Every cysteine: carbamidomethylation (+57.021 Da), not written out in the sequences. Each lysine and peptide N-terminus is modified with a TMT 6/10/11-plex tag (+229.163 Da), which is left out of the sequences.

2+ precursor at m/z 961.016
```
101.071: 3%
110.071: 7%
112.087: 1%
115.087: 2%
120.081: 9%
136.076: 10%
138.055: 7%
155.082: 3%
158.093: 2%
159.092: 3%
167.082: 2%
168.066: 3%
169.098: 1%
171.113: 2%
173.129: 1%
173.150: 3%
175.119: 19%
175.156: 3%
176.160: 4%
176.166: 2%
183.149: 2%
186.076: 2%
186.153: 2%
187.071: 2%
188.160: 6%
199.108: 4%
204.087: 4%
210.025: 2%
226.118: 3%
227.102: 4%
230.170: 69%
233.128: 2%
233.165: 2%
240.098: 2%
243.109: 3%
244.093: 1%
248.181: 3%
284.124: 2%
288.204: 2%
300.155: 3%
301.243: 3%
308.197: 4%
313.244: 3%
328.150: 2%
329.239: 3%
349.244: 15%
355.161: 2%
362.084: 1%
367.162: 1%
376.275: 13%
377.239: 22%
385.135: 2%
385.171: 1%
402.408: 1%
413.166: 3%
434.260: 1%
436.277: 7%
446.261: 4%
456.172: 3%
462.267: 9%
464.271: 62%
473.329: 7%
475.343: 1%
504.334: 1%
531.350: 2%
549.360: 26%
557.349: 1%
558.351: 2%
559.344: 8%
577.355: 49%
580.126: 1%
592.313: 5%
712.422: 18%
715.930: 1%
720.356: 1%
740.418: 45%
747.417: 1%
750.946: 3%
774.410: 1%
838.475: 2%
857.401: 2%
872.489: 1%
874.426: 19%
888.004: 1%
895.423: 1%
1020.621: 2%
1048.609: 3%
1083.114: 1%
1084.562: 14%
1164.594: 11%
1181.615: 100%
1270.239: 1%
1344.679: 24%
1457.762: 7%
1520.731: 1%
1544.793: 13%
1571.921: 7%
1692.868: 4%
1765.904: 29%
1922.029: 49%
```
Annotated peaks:
y1 +R: 175.119
y2 +L: 288.204
y4 +SS: 462.267
y6 +EE: 720.356
y8 +PG: 874.426
y10 +PI: 1084.562
y11 +P: 1181.615
y12 +Y: 1344.679
y13 +I: 1457.762
y14 +S: 1544.793
b1 +F: 377.239
b2 +S: 464.271
b3 +I: 577.355
b4 +Y: 740.418
y1-NH3: 158.093
y8-NH3: 857.401
y11-NH3: 1164.594
b2-H2O: 446.261
b3-H2O: 559.344
a1: 349.244
a2: 436.277
a3: 549.360
a4: 712.422
internal PG: 155.082
internal GE: 187.071
internal PGE: 284.124
internal PPI: 308.197
internal PGEE: 413.166
immonium R-NH3: 112.087
immonium F: 120.081
immonium Y: 136.076
tag ion: 230.170
Sequences that fit:
1) FSIYPPIPGEESSLR (confidence 0.99)
Modified residues: only the fixed ones
Elemental formula: C86[13C]4H138N19[15N]O26
Monoisotopic mass: 1920.0196 Da
Matched intensity: 69%
Bond coverage: 10 of 14
Protein's organism: Homo sapiens

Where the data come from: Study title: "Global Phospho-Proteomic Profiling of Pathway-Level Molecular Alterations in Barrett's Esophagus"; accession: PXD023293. This one is from Homo sapiens. Recorded for this sample: material: esophageal biopsy; multiplexed: Barrett's esophagus, paired adjacent normal and non-Barrett's control biopsies. Enzymatic digestion was performed using trypsin. MS used: Q Exactive HF-X. Where isotope peaks gave a fragment's charge, it was converted to its singly charged m/z.